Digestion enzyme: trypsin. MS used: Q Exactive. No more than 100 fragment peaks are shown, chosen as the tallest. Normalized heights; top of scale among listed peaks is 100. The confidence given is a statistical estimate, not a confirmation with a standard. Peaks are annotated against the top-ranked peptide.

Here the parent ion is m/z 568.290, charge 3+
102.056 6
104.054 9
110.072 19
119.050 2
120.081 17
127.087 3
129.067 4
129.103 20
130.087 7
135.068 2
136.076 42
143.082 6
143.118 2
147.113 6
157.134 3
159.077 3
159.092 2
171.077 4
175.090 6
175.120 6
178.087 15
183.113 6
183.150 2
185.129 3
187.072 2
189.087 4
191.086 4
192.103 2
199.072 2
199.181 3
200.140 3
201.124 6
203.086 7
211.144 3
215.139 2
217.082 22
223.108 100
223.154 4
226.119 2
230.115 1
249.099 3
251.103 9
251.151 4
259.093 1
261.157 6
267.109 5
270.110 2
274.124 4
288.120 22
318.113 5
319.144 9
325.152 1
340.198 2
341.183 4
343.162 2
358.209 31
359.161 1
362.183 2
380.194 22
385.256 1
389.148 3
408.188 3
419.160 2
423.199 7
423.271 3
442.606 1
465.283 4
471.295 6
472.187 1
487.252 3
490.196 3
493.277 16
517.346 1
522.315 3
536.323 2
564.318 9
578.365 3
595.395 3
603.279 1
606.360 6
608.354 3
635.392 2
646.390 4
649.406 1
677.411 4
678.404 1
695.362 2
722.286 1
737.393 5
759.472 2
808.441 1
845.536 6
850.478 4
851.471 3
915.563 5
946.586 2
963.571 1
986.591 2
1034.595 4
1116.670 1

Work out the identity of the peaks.
147.11 y1 +K, 261.16 y2 +N, 358.21 y3 +P, 471.30 y4 +I, 608.35 y5 +H, 737.39 y6 +E, 850.48 y7 +L, 963.57 y8 +I, 1034.60 y9 +A, 251.10 b2 +SY, 129.10 y1-H2O, 130.09 y1-NH3, 340.20 y3-H2O, 341.18 y3-NH3, 722.29 b7-H2O, 223.11 a2, 157.13 internal AI-CO, 159.08 internal DA-CO, 175.09 internal AM-CO, 183.15 internal IP-CO, 185.13 internal AI, 187.07 internal DA, 189.09 internal TD-CO, 199.07 internal TD-H2O, 203.09 internal AM, 211.14 internal IP, 217.08 internal TD, 223.15 internal HI-CO, 249.10 internal EH-H2O, 251.15 internal HI, 267.11 internal EH, 270.11 internal TDA-H2O, 274.12 internal AMA, 288.12 internal TDA, 318.11 internal DAM, 362.18 internal LEH-H2O, 380.19 internal LEH, 389.15 internal DAMA, 419.16 internal TDAM, 493.28 internal ILEH, 102.06 Imm-E, 104.05 Imm-M, 110.07 Imm-H, 136.08 Imm-Y

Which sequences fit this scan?
SYTDAMAILEHIPNK - 0.99
Further peaks fit a co-eluting peptide: EVEENLAGVIETLKR/3 at m/z 567.32, with 175.12 y1, 517.35 y4, 646.39 y5, 759.47 y6, 915.56 y8